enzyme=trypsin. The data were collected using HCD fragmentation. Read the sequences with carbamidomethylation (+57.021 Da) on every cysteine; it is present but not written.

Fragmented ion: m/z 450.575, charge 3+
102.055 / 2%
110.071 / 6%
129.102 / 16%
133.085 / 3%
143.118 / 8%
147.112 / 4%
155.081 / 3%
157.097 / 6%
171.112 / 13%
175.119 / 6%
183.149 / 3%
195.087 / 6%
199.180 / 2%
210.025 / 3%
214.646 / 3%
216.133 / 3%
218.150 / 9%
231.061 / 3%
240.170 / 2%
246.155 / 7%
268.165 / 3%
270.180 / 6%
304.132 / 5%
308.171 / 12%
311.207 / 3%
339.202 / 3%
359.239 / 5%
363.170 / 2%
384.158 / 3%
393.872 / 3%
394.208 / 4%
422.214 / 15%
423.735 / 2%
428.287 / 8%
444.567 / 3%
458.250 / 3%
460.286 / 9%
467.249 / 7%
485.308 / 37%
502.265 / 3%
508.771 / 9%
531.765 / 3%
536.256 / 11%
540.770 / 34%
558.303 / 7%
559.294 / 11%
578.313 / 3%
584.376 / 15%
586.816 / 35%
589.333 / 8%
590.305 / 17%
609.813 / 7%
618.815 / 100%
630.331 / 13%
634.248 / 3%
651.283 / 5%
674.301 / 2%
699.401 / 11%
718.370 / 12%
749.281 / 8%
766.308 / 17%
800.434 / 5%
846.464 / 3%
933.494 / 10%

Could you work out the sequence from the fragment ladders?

Since the precursor at m/z 450.575 has charge 3+, its neutral mass is 1348.703 Da.

y ladder (C-terminus first), start = water + proton (19.018):
y1 175.119: +156.101 = R
y2 246.155: +71.036 = A
y3 359.239: +113.084 = L/I
y4 460.286: +101.047 = T
y5 589.333: +129.047 = E
y6 718.370: +129.037 = E
y7 846.464: +128.094 = K
y8 933.494: +87.030 = S
MH+ exceeds the last y ion by 416.22, corresponding to unidentified residues

b series, N-terminal residue first, counted from a proton (1.007):
b2 171.112: +170.105 = a gap (could be A + V, or G + L/I, in either order)
b3 270.180: +99.068 = V

Across the two ladders, b 270.180 to the complement of y 933.494: 147.04 = M(+15.99)

These singly charged ions give only part of the sequence: <170.105>VM[+15.9949]SKEETLAR. Mass does not tell L from I, so L stands for either.

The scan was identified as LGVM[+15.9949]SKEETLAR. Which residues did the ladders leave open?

Gap 170.105 -> LG (170.106)
Its calculated mass is 1348.702 Da, and the precursor gives 1348.703.

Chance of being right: 99%
Fragment assignments:
618.82  y11²⁺
586.82  y11-CH4SO²⁺
540.77  y9²⁺
590.31  y10²⁺
129.10  GV-CO internal
171.11  b2
718.37  y6
933.49  y8
460.29  y4
508.77  y9-CH4SO²⁺
589.33  y5
143.12  a2
558.30  y10-CH4SO²⁺
246.16  y2
609.81  y11-H2O²⁺
467.25  y8²⁺
270.18  b3
157.10  GV internal
175.12  y1
359.24  y3
304.13  GVM[+15.9949] internal
394.21  y10³⁺+i
444.57  precursor-H2O³⁺
393.87  y10³⁺
531.77  y9-H2O²⁺
846.46  y7
216.13  SK internal
458.25  y8-H2O²⁺
363.17  M[+15.9949]SK internal
423.74  y7²⁺
102.06  imm E